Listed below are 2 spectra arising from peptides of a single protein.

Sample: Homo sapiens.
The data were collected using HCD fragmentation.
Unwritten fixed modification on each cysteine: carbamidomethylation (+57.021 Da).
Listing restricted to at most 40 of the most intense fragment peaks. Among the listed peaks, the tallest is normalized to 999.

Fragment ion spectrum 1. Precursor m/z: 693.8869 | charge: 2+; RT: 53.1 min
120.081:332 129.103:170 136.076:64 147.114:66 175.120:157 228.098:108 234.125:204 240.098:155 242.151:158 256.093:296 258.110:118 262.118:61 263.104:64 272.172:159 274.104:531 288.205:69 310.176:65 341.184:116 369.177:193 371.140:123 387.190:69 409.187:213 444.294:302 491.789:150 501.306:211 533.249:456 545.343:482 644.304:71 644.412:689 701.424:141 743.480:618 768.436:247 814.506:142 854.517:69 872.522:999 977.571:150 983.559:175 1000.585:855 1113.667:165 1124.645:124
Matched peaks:
m/z 872.522: y8
m/z 1000.585: y9
m/z 644.412: y6
m/z 743.480: y7
m/z 274.104: b3
m/z 545.343: y5
m/z 444.294: y4
m/z 256.093: b3-H2O
m/z 369.177: b4-H2O
m/z 983.559: y9-NH3
m/z 1113.667: y10
m/z 242.151: LQ internal
m/z 175.120: y1
m/z 240.098: QE-H2O internal
m/z 491.789: y9-H2O++
m/z 258.110: QE internal
m/z 854.517: y8-H2O
m/z 288.205: y2
m/z 387.190: b4
Assignment: DGTLQEVVTGVLR, 0.99

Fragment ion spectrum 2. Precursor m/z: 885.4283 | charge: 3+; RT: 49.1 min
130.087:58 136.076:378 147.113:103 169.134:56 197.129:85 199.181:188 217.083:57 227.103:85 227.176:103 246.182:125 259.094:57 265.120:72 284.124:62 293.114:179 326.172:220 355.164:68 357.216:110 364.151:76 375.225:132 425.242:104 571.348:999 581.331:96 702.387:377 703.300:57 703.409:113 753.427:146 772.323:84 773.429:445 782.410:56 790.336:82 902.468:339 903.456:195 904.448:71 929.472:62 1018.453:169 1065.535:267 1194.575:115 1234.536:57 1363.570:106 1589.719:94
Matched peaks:
m/z 571.348: y5
m/z 773.429: y7
m/z 136.076: Imm-Y
m/z 702.387: y6
m/z 902.468: y8
m/z 1065.535: y9
m/z 326.172: PVE internal
m/z 199.181: a2
m/z 293.114: EY internal
m/z 375.225: y3
m/z 246.182: y2
m/z 1194.575: y10
m/z 357.216: y3-H2O
m/z 425.242: PVEV internal
m/z 147.113: y1
m/z 227.176: b2
m/z 581.331: b6
m/z 197.129: PV internal
m/z 227.103: PE internal
m/z 364.151: YEA internal
m/z 265.120: EY-CO internal
m/z 355.164: PEGA internal
m/z 929.472: b10
m/z 284.124: PEG internal
m/z 130.087: y1-NH3
m/z 259.094: EE internal
m/z 217.083: SE internal
m/z 782.410: b9
m/z 169.134: PV-CO internal
Assignment: LIPEGAGGSFSIDSEEYEAMPVEVK, 0.99

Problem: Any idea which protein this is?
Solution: Acylglycerol kinase, mitochondrial (AGK, Q53H12).

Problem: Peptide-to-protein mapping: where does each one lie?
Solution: DGTLQEVVTGVLR (125-137), LIPEGAGGSFSIDSEEYEAMPVEVK (374-398).

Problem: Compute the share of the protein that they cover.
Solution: Coverage: 38 of 422 residues, 9%.